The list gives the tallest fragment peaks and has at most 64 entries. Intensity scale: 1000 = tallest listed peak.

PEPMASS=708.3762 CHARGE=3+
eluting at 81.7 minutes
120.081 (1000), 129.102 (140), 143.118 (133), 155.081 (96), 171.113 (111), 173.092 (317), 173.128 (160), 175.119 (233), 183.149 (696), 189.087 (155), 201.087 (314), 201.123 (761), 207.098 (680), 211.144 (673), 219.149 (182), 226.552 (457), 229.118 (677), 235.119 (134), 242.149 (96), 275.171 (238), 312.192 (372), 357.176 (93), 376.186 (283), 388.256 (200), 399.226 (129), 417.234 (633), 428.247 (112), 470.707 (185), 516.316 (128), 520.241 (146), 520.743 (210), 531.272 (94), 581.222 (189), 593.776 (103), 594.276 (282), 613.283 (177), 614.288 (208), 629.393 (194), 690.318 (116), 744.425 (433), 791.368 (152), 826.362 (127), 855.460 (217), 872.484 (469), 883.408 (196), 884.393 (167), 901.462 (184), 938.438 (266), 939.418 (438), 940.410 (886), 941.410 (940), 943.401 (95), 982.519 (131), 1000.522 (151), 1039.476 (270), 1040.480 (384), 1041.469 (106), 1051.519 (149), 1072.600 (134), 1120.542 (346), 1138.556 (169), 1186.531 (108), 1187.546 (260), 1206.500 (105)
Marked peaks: [(275.171, "y3"), (388.256, "y4"), (516.316, "y5"), (629.393, "y6"), (744.425, "y7"), (872.484, "y8"), (1072.600, "y10"), (201.087, "b2"), (791.368, "b8"), (938.438, "b9"), (1051.519, "b10"), (1138.556, "b11"), (129.102, "y1-18"), (201.123, "y2-17"), (855.460, "y8-17"), (1120.542, "b11-18"), (173.092, "a2"), (242.149, "internal-LGA"), (357.176, "internal-IQD"), (120.081, "immonium F")]
Peptide candidates: {"AEEGGHPIFLSIQDIQLGAK": "99%"}
Mods: none
Formula: C95H151N25O30
Calculated mass: 2122.1059 Da
Matched intensity: 32%
Bonds covered: 11 of 19
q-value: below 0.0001
Specificity: one end was not made by the enzyme

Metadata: Taxon: Fervidobacterium pennivorans DSM 9078. Sample details: strain: DSM 9078; genome: CP003260. The enzyme used for digestion was trypsin. MS/MS acquired on Orbitrap Exploris 480.